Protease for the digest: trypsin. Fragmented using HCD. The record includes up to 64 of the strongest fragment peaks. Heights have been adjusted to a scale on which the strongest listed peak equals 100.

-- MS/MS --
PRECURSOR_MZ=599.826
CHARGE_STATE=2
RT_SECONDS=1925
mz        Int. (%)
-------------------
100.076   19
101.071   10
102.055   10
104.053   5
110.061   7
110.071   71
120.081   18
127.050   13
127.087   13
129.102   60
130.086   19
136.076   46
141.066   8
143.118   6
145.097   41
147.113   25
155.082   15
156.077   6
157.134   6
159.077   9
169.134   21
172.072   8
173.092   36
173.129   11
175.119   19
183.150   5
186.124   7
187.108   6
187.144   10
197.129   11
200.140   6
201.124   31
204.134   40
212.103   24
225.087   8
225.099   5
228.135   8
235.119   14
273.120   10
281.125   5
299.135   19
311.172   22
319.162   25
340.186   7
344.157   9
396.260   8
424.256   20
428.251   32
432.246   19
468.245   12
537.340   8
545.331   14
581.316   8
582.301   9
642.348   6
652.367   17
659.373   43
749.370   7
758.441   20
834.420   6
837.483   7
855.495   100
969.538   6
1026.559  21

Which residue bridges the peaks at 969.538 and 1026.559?
The separation is 57.021, consistent with glycine (G) at residue mass 57.021.

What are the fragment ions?
y1 +K at 147.113, y2 +G at 204.134, y3 +D at 319.162, y4 +L at 432.246, y5 +L at 545.331, y6 +N at 659.373, y7 +V at 758.441, y8 +P at 855.495, y8++ at 428.251, y9 +N at 969.538, y10 +G at 1026.559, b2 +AT at 173.092, b4 +GN at 344.157, y1-H2O at 129.102, y1-NH3 at 130.086, y2-H2O at 186.124, y2-NH3 at 187.108, y6-NH3 at 642.348, y8-H2O at 837.483, b2-H2O at 155.082, b3-H2O at 212.103, a2 at 145.097, internal TG-H2O at 141.066, internal TG at 159.077, internal PV-CO at 169.134, internal GN at 172.072, internal PV at 197.129, internal NL-CO at 200.140, internal NL at 228.135, internal TGN at 273.120, internal NPV at 311.172, internal PVNL at 424.256, internal PVNLL at 537.340, internal PVNLLD at 652.367

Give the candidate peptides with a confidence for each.
ATGNPVNLLDGK
Confidence in the match: 0.99

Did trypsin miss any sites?
No missed sites.

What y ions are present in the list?
y1, y2, y3, y4, y5, y6, y7, y8, y9 and y10.